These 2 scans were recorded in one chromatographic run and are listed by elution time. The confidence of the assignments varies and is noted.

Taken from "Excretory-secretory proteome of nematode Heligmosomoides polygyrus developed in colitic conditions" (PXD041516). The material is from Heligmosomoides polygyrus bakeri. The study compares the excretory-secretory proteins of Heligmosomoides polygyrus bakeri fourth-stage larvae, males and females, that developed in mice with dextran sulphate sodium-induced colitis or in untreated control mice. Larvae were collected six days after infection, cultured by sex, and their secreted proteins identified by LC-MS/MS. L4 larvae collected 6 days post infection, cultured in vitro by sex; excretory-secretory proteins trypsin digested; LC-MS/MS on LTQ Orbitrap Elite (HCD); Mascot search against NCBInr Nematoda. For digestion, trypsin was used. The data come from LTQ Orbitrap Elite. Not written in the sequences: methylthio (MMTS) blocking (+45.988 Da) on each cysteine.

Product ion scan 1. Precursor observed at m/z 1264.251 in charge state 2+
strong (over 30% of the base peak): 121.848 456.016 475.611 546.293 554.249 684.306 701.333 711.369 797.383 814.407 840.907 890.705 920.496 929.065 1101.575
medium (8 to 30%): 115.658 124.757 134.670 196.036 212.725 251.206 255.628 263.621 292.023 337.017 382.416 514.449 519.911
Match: unknown

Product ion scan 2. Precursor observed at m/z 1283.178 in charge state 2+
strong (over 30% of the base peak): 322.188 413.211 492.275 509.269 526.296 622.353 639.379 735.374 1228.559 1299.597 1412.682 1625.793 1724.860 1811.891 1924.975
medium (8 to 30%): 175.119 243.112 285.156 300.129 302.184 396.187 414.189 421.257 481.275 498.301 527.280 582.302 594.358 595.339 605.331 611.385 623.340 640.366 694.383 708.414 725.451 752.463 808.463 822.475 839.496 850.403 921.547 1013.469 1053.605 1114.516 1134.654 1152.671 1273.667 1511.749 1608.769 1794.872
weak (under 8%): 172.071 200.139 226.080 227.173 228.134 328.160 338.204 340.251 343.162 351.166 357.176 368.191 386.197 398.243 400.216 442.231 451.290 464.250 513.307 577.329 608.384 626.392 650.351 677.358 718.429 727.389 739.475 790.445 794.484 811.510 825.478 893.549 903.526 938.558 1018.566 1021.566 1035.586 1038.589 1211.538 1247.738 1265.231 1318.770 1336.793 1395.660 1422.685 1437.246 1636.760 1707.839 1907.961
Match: no peptide assigned